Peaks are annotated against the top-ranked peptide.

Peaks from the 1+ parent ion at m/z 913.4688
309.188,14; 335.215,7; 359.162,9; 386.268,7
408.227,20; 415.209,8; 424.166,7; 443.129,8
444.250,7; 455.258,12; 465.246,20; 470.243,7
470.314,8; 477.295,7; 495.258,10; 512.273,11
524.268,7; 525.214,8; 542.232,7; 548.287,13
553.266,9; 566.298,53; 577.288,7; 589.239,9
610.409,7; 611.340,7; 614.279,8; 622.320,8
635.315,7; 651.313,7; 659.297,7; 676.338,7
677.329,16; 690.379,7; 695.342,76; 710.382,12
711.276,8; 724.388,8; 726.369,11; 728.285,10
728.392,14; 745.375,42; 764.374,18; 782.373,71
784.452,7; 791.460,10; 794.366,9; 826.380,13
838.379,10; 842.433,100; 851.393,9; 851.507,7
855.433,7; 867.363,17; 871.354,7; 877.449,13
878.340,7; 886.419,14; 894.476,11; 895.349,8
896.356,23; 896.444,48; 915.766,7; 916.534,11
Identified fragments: y9+ 842.433 | b8+ 695.342 | b9+ 782.373 | b7+ 566.298 | precursor-NH3+ 896.444 | y8+ 745.375 | b5+ 408.227 | b6+ 465.246 | b8-H2O+ 677.329 | b7-H2O+ 548.287 | internal PPAAGT 495.258 | internal AGTE 359.162 | y6+ 577.288
Sequence: APPAAGTESL - 0.99
Modified residues: none
Monoisotopic mass: 912.4553 Da
Matched intensity: 50%
Cleavages seen: 8 of 9
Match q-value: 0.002
Source protein: Trypsin-2 (PRSS2, P07478)
Location: 131-140
Protein's organism: Homo sapiens
Precursor neutral mass: 912.462 Da
Order not shown by the fragments: P3-A4

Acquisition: organism=Homo sapiens. The sample: material: pancreatic islets; clinical group: non-diabetic donor; treatment: none (untreated); extract: HLA class I-bound peptides (W6/32 immunoprecipitation). Which protease was used? None; the peptides were measured undigested. Mass spectrometer: timsTOF SCP.